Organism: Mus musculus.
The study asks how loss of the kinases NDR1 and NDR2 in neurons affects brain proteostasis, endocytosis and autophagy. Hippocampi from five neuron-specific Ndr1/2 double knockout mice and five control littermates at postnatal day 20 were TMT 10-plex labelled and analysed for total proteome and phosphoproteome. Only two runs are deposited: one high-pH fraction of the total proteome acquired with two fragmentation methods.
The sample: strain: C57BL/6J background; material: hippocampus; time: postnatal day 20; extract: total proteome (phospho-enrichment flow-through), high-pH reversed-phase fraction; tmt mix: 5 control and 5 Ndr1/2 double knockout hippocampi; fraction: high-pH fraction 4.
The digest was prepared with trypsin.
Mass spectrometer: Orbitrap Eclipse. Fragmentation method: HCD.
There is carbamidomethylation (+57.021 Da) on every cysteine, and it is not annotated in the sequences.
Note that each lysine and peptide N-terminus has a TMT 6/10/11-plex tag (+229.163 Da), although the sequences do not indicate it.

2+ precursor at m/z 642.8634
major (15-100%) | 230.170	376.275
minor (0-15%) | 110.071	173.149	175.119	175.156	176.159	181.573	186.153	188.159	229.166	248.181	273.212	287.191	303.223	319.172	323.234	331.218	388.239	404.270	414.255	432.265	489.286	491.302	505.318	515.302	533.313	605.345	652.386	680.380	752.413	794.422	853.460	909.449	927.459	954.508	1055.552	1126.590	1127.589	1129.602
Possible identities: {"TTTFNDK": "high"}
Elemental formula: C51[13C]8H95N11[15N]2O18
Calculated monoisotopic mass: 1283.7127 Da
Explained intensity: 68%
Cleavages seen: 6 of 6
Source protein: E3 ubiquitin-protein ligase TTC3 (Ttc3, O88196)
Position in protein: 697-703
Protein's organism: Mus musculus
Neutral mass: 1283.712 Da
Residues whose order the peaks leave open: none
Explained peaks:
cleaved tag 230.170
y(1) 376.275
b(1) 331.218
a(1) 303.223
b(3) 533.313
b(2) 432.265
b(6) 909.449
y(3) 605.345
y(2) 491.302
y(4) 752.413
a(3) 505.318
a(2) 404.270
a(4) 652.386
y(5) 853.460
y(6) 954.508
b(4) 680.380
b(5) 794.422
b(3)-18 515.302
b(2)-18 414.255